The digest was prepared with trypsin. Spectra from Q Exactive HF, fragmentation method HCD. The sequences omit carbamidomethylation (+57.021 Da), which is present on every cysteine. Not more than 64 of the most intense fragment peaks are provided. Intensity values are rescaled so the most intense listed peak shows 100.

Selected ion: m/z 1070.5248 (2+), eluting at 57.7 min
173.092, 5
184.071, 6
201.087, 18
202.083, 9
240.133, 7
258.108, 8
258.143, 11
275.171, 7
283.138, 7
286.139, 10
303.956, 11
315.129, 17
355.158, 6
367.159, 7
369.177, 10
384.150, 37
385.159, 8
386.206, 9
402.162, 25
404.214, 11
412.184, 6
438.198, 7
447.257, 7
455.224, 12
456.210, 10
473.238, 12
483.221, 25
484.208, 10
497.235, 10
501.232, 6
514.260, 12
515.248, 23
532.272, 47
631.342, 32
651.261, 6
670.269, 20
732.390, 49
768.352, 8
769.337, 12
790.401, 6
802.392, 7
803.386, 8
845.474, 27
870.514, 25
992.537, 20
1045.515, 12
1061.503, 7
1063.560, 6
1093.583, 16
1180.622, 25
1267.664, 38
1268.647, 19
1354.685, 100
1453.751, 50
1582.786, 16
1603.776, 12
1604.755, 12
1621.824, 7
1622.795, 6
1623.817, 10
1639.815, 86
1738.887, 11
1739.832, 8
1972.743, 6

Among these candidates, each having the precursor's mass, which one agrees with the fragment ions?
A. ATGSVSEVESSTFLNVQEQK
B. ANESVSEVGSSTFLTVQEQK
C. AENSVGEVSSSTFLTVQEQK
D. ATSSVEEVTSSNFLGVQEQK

Choice C (AENSVGEVSSSTFLTVQEQK).

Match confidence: confident
Fragment ions: 275.171 [y2]; 404.214 [y3]; 532.272 [y4]; 631.342 [y5]; 732.390 [y6]; 845.474 [y7]; 992.537 [y8]; 1093.583 [y9]; 1180.622 [y10]; 1267.664 [y11]; 1354.685 [y12]; 1453.751 [y13]; 1582.786 [y14]; 1639.815 [y15]; 1738.887 [y16]; 201.087 [b2]; 315.129 [b3]; 402.162 [b4]; 501.232 [b5]; 258.143 [y2-17]; 386.206 [y3-18]; 514.260 [y4-18]; 515.248 [y4-17]; 1622.795 [y15-17]; 384.150 [b4-18]; 483.221 [b5-18]; 484.208 [b5-17]; 670.269 [b7-17]; 768.352 [b8-18]; 769.337 [b8-17]; 173.092 [a2]; 473.238 [a5]; 184.071 [internal-NS-18]; 202.083 [internal-NS]; 258.108 [internal-QE]; 286.139 [internal-VGE]